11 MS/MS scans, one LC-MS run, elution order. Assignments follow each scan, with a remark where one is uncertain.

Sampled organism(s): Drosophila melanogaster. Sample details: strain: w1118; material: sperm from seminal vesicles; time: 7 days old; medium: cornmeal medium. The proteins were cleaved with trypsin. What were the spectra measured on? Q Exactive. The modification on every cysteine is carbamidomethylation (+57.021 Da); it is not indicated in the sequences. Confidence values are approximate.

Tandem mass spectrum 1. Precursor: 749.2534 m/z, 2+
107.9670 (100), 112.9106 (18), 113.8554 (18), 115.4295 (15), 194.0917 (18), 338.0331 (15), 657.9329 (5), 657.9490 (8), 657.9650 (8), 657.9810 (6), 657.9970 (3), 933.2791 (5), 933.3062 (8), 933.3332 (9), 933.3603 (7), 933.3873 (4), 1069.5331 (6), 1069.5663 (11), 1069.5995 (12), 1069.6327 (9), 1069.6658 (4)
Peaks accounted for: none
Top hit: not identified

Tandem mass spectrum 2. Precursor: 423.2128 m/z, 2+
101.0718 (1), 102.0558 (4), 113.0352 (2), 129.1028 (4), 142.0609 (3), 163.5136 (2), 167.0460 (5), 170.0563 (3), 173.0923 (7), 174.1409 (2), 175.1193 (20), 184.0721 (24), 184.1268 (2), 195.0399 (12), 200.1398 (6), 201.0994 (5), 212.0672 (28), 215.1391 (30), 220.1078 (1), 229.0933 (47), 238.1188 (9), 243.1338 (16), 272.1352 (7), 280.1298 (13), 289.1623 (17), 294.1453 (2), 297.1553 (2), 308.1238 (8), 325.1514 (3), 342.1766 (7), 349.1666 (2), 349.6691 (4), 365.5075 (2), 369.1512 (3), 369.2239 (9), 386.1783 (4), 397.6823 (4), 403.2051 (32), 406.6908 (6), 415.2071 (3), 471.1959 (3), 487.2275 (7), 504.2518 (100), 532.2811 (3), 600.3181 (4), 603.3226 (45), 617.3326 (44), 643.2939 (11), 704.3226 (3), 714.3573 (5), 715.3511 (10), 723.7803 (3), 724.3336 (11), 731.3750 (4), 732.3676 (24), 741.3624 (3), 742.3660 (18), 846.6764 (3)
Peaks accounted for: y(4)+ at 504.2518, b(2)+ at 229.0933, y(5)+ at 617.3326, y(3)+ at 403.2051, IT internal at 215.1391, b(2)-NH3+ at 212.0672, y(1)+ at 175.1193, y(2)+ at 289.1623, y(2)-NH3+ at 272.1352, y(4)-NH3+ at 487.2275, b(3)+ at 342.1766, y(6)-NH3+ at 714.3573, a(2)+ at 201.0994, y(3)-NH3+ at 386.1783, y(6)+ at 731.3750, b(3)-NH3+ at 325.1514
Top hit: NNITNNR
Est. probability: 99%
Explained intensity: 54% | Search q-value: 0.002

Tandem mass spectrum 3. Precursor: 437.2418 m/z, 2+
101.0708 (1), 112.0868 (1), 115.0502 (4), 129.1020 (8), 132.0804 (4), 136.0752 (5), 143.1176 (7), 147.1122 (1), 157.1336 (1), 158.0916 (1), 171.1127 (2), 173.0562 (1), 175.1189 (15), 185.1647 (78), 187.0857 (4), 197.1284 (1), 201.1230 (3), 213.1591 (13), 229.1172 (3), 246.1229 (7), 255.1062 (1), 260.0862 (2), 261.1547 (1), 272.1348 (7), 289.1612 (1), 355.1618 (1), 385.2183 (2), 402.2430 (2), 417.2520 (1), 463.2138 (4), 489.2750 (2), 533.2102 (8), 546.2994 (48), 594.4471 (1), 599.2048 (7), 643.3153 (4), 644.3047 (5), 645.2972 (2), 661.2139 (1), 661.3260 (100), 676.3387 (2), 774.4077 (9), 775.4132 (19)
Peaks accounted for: y(6)+ at 661.3260, a(2)+ at 185.1647, y(5)+ at 546.2994, y(1)+ at 175.1189, b(2)+ at 213.1591, y(7)+ at 774.4077, y(2)-NH3+ at 272.1348, y(6)-NH3+ at 644.3047, y(6)-H2O+ at 643.3153, ID internal at 229.1172, SI internal at 201.1230, y(4)+ at 489.2750, y(3)+ at 402.2430, DGS internal at 260.0862, y(3)-NH3+ at 385.2183, imm(R-NH3) at 112.0868, y(1)-NH3+ at 158.0916, DG internal at 173.0562, y(2)+ at 289.1612
Top hit: VIDGSINR
Est. probability: 99%
Explained intensity: 76% | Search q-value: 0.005

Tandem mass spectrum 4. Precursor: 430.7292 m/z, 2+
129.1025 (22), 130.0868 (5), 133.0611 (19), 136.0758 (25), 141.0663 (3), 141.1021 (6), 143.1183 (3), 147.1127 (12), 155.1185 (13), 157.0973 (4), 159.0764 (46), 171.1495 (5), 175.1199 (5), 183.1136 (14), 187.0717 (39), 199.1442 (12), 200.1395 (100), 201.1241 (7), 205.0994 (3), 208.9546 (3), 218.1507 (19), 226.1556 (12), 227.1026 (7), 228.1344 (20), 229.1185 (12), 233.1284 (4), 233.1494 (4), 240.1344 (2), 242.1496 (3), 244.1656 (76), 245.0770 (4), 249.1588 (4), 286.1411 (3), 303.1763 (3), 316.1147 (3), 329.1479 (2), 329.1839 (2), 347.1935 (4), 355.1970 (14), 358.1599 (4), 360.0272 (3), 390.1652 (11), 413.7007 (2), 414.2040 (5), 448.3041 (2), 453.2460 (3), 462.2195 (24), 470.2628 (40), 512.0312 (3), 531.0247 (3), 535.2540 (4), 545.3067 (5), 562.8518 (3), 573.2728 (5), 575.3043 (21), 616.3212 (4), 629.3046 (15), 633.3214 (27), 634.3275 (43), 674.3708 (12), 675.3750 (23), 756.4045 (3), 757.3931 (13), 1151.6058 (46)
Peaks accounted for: a(2)+ at 200.1395, y(2)+ at 244.1656, y(4)+ at 470.2628, y(5)+ at 633.3214, imm(Y) at 136.0758, y(1)-H2O+ at 129.1025, b(2)+ at 228.1344, y(3)-H2O+ at 355.1970, y(1)+ at 147.1127, y(2)-H2O+ at 226.1556, YPE internal at 390.1652, y(1)-NH3+ at 130.0868
Top hit: NIYPEPK
Est. probability: 35%
Another precursor seems to contribute: DAVLDEAK, 2+, precursor 430.72. Ions: b(2)+ at 187.0717, y(2)+ at 218.1507, b(3)+ at 286.1411, y(3)+ at 347.1935, y(4)+ at 462.2195, y(5)+ at 575.3043, y(6)+ at 674.3708

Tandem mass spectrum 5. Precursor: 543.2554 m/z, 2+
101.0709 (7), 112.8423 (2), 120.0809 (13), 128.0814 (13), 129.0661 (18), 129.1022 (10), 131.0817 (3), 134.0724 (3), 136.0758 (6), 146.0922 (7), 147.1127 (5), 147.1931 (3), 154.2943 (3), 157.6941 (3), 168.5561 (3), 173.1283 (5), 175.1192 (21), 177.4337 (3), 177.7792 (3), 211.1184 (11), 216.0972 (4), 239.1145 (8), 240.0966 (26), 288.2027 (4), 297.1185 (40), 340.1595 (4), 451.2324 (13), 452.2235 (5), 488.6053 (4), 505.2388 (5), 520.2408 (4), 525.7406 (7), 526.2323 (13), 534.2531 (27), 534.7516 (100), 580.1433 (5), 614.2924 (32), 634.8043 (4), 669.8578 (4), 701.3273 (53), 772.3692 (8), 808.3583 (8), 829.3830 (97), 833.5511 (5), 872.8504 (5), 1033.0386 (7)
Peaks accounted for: none
Top hit: no reliable match

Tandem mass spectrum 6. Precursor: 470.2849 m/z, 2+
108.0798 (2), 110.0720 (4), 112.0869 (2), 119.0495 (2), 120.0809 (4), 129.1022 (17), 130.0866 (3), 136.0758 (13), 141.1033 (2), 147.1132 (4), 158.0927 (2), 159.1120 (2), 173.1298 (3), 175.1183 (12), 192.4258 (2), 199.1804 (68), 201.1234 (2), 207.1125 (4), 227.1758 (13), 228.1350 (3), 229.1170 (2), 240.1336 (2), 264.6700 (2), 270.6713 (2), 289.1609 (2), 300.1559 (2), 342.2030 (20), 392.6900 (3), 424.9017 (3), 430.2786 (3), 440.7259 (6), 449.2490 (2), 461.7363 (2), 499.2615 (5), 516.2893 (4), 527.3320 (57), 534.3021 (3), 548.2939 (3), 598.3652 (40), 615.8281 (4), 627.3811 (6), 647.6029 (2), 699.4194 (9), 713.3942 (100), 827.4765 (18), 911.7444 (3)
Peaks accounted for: none
Top hit: no confident match

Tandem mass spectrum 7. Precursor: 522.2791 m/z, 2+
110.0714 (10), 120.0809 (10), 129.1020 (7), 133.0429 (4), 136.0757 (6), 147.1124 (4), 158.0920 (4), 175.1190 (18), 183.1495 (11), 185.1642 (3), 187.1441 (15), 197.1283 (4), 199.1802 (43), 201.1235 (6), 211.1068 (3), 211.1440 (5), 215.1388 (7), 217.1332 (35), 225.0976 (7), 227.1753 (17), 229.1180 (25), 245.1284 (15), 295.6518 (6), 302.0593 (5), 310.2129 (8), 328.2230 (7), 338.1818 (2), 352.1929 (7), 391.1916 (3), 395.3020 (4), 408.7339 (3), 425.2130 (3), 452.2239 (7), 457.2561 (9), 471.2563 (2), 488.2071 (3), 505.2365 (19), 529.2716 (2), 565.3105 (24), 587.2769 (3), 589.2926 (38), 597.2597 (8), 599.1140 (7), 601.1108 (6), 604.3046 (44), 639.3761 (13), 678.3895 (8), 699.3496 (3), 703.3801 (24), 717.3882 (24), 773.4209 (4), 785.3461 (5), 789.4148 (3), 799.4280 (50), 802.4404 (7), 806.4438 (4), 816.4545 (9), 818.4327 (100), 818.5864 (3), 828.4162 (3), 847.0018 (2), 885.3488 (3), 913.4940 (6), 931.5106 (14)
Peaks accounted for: none
Top hit: no confident match
Part of the spectrum fits: LLTLVNSER, 2+, precursor 522.81. Ions: y(1)+ at 175.1190, b(2)+ at 227.1753, b(3)+ at 328.2230, y(3)+ at 391.1916, y(4)+ at 505.2365, y(5)+ at 604.3046, y(6)+ at 717.3882, y(7)+ at 818.4327

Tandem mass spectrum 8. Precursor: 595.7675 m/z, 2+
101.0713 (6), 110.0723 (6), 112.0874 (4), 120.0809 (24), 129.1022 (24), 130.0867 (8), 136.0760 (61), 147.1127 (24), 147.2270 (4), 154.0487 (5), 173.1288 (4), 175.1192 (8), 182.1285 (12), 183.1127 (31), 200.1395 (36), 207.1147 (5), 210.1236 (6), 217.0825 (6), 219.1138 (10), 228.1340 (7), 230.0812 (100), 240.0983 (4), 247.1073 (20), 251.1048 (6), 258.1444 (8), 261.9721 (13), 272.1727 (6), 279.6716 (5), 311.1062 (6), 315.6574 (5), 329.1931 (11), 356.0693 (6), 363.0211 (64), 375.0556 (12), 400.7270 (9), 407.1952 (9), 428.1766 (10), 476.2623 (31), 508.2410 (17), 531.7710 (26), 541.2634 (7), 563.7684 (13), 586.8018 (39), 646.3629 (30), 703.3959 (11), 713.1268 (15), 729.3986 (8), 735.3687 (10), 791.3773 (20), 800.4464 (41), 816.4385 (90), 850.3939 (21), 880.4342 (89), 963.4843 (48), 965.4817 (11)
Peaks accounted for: y(8)-CH4SO+ at 816.4385, y(8)+ at 880.4342, imm(Y) at 136.0760, y(4)+ at 476.2623, y(6)+ at 646.3629, imm(F) at 120.0809, b(2)-CH4SO+ at 247.1073, prec-CH4SO++ at 563.7684, y(3)+ at 329.1931, y(1)+ at 175.1192, b(2)+ at 311.1062, y(2)+ at 272.1727, imm(R-NH3) at 112.0874
Top hit: YM(+15.99)SM(+15.99)GIFGPR
Est. probability: 75%
Another precursor seems to contribute: QVLDNLTMEK, 2+, precursor 595.81. Ions: y(1)+ at 147.1127, b(2)+ at 228.1340, y(3)+ at 407.1952, y(4)+ at 508.2410, y(6)+ at 735.3687, y(7)+ at 850.3939, y(8)+ at 963.4843

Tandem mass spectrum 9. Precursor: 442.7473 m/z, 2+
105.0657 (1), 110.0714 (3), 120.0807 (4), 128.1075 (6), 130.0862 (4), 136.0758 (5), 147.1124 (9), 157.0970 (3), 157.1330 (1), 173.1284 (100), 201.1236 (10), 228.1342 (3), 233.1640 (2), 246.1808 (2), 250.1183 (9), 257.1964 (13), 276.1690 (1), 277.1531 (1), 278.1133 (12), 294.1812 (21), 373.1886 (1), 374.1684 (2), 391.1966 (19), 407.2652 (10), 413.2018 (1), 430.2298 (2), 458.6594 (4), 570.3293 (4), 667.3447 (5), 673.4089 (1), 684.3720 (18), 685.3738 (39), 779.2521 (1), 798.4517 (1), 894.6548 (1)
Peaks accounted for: a(2)+ at 173.1284, y(2)+ at 294.1812, INY internal at 391.1966, y(5)+ at 684.3720, NY internal at 278.1133, b(2)+ at 201.1236, y(3)+ at 407.2652, NY-CO internal at 250.1183, y(1)+ at 147.1124, y(5)-NH3+ at 667.3447, imm(Y) at 136.0758, y(1)-NH3+ at 130.0862, y(4)+ at 570.3293, imm(F) at 120.0807, IN internal at 228.1342, y(2)-NH3+ at 277.1531, y(2)-H2O+ at 276.1690
Top hit: SINYLFK
Est. probability: 95%
Explained intensity: 74% | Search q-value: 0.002

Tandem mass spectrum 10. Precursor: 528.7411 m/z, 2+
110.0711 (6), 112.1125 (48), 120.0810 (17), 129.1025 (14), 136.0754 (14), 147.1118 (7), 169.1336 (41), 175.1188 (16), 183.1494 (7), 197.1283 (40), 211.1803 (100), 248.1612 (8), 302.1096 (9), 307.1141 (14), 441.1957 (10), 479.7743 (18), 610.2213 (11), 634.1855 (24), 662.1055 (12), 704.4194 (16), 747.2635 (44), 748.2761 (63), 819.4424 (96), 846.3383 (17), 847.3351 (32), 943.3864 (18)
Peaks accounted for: none
Top hit: unidentified

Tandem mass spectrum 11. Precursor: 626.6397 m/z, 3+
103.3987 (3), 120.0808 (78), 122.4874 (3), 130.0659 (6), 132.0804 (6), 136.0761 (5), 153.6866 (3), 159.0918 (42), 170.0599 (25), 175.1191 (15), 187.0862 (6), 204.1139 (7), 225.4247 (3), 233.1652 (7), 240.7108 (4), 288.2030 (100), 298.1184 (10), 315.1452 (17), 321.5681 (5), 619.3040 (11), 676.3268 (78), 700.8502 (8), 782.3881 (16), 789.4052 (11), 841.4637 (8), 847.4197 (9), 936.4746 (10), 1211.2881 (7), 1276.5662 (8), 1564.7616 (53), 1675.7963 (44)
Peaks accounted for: none
Top hit: unassigned